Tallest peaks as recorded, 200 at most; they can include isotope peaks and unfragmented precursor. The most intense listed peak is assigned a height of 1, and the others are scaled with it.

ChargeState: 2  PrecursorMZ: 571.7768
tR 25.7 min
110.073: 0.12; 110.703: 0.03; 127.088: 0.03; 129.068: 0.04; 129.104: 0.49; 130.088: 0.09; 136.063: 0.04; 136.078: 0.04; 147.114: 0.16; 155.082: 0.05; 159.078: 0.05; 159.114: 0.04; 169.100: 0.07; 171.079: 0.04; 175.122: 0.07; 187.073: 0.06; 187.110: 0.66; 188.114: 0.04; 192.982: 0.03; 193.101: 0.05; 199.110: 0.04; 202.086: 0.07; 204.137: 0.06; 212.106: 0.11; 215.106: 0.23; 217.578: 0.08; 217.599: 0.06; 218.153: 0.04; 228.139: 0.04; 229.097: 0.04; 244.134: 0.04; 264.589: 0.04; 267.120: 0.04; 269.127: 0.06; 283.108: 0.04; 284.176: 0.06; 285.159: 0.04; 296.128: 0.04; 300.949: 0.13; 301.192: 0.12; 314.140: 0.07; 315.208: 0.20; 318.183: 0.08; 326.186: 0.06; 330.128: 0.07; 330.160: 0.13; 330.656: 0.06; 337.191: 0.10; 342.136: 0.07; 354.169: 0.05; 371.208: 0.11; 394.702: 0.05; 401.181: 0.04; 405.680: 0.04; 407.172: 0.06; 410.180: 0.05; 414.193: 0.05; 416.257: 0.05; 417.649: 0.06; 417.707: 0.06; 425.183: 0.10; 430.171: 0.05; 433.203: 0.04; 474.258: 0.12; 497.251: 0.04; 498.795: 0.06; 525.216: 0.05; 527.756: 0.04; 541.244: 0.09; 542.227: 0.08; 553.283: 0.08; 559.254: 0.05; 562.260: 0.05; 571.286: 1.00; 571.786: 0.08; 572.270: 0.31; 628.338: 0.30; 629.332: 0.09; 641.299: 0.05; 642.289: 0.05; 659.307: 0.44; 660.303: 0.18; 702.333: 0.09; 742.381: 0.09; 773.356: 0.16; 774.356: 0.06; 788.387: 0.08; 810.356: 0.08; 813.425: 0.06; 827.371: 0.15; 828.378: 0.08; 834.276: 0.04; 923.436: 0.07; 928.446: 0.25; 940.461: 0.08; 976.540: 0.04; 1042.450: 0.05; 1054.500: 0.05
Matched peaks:
y(1)+ +K	147.11
y(2)+ +A	218.15
y(3)+ +P	315.21
y(4)+ +T	416.26
y(6)+ +PD	628.34
y(7)+ +N	742.38
y(8)+ +A	813.43
y(9)+ +D	928.45
b(2)+ +DV	215.11
y(1)-H2O+	129.10
y(1)-NH3+	130.09
a(2)+	187.11
int PDT-H2O	296.13
int PDT	314.14
a(2)+ isotope	188.11
Call: DVDANPDTPAK
Confidence: confident
PTMs: none; Chemical formula: C47H75N13O20; Calculated mass: 1141.5251 Da; Precursor error: +12.2 ppm; Explained intensity: 28%; Residues whose order the peaks leave open: D1-V2, P6-D7

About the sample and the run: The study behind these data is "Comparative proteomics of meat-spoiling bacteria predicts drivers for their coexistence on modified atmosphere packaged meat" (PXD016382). Sample conditions: material: bacterial cells; medium: meat simulation medium; time: exponential growth phase. Protein cleavage by trypsin. Note that the data were acquired on Q Exactive HF-X with HCD fragmentation.